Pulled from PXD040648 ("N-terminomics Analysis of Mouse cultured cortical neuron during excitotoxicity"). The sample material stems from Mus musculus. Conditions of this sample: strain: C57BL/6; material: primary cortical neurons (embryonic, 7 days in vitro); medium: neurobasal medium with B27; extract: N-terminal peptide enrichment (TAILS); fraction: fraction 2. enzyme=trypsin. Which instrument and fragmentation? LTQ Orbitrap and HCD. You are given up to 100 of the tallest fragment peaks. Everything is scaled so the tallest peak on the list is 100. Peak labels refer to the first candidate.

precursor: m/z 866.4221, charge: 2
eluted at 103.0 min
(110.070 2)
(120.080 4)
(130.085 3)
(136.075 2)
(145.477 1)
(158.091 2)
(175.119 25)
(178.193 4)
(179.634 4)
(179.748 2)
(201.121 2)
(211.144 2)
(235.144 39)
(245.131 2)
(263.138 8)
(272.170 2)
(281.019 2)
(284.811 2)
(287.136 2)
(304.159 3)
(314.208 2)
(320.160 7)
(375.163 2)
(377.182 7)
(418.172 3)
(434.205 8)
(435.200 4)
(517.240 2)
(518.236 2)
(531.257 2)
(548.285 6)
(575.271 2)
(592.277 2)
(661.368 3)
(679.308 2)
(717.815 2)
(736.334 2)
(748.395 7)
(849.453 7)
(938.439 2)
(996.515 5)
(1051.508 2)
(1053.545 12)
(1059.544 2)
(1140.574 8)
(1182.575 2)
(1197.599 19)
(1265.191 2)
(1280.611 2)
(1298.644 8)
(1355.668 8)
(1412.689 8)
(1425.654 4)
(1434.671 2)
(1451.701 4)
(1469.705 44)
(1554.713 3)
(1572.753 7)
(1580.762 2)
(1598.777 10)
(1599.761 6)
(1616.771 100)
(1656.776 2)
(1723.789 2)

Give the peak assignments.
imm(F) = 120.080 | y1-NH3 = 158.091 | y1 = 175.119 | int SL = 201.121 | a2 = 235.144 | b2-H2O = 245.131 | b2 = 263.138 | y2-NH3 = 287.136 | y2 = 304.159 | int SLL = 314.208 | b3 = 320.160 | b4 = 377.182 | y3-NH3 = 418.172 | b5 = 434.205 | y3 = 435.200 | b6-H2O = 517.240 | y4-NH3 = 531.257 | y4 = 548.285 | b7 = 592.277 | y5 = 661.368 | b8 = 679.308 | b9 = 736.334 | y6 = 748.395 | y7 = 849.453 | y8 = 996.515 | y9 = 1053.545 | y10 = 1140.574 | y11 = 1197.599 | y12-H2O = 1280.611 | y12 = 1298.644 | y13 = 1355.668 | y14 = 1412.689 | y15-H2O = 1451.701 | y15 = 1469.705 | y16-H2O = 1598.777 | y16-NH3 = 1599.761 | y16 = 1616.771

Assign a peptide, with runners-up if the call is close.
1) [Dimethyl]-SFGGGTGSGFTSLLMER | very likely, 90%

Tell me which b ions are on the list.
b2, b3, b4, b5, b7, b8 and b9.

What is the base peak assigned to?
Peak at m/z 1616.771, assigned y16: the last 16 residues (FGGGTGSGFTSLLMER), charge 1+.

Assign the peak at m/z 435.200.
Peak m/z 435.200 -> y3: the last 3 residues (MER), charge 1+.

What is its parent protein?
Tubulin alpha chain-like 3 (Tubal3, Q3UX10), residues 147 to 163 (shared; other genes: 6).